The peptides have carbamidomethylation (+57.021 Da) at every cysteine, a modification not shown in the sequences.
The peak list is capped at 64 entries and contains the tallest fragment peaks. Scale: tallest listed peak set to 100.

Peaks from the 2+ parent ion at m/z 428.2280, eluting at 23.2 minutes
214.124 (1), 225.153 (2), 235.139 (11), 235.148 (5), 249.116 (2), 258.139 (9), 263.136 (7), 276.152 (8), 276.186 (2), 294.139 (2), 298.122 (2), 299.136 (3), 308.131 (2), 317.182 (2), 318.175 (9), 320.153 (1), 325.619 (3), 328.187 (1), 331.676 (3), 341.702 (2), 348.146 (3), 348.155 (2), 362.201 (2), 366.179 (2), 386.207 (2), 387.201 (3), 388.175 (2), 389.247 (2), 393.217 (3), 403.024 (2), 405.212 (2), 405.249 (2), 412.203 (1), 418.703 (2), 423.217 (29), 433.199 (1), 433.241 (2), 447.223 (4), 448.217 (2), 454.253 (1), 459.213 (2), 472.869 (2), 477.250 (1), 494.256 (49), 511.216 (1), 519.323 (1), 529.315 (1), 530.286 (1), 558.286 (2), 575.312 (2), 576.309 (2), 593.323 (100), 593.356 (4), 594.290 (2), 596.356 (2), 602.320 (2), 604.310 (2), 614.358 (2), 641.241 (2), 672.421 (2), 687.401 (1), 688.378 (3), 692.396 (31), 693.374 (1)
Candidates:
1) YVVAFEK, probability 0.99
Monoisotopic mass: 854.4538 Da
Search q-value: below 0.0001
Measured neutral mass: 854.441 Da
Order not fixed by the main ion series: E6-K7
Fragment annotation: a2 = 235.139; y2-H2O = 258.139; b2 = 263.136; y2 = 276.152; int VAF = 318.175; b3 = 362.201; y3-H2O = 405.212; a4 = 405.249; y3 = 423.217; b4 = 433.241; y4 = 494.256; y5-H2O = 575.312; y5 = 593.323; y6 = 692.396

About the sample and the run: Digestion of the proteins employed trypsin.